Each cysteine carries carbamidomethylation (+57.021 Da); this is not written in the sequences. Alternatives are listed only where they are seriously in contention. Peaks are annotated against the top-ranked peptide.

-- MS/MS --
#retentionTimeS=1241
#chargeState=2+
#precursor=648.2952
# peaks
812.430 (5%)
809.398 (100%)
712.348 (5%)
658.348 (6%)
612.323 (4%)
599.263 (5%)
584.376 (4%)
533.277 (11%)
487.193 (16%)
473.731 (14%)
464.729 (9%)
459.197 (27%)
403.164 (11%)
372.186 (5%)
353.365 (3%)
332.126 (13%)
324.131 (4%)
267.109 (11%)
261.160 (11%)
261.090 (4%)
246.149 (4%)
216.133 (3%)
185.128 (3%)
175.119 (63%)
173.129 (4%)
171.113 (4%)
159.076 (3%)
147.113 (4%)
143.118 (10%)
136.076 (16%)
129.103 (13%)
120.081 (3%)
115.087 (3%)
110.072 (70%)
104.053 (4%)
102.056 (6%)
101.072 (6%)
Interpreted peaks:
y1 +R	175.119
y4 +YCT	599.263
y5 +L	712.348
y6 +P	809.398
y7²⁺ +H	473.731
b4	487.193
y7-H2O²⁺	464.729
b3-H2O	332.126
a4	459.197
int(EH)	267.109
int(GEH)	324.131
immonium E	102.056
immonium H	110.072
immonium Y	136.076
Matches:
1. YGEHPLYCTR - secure
Formula: C57H82N16O17S; Monoisotopic mass: 1294.5765 Da; Precursor mass error: -0.5 ppm; Intensity explained: 74%; Backbone bonds with an ion: 5 of 9; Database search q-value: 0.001; From protein: Class II glutamine amidotransferase domain protein (MXAN_2748, Q1D8Q8); Position in protein: 201-210; Protein's organism: Myxococcus xanthus; Precursor neutral mass: 1294.576 Da

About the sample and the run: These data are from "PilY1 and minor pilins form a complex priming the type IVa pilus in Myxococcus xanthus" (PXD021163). Organism: Myxococcus xanthus DK 1622. The sample was digested using trypsin. The instrument in this experiment was Q Exactive.